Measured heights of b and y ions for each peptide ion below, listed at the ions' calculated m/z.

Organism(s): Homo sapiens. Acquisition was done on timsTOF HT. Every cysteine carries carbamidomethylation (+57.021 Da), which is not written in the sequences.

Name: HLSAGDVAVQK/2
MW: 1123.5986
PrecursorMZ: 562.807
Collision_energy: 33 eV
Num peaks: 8
251.150 43 b_2
581.268 52 b_6
680.336 41 b_7
751.373 34 b_8
787.431 44 y_8
850.442 32 b_9
978.500 100 b_10
987.547 30 y_10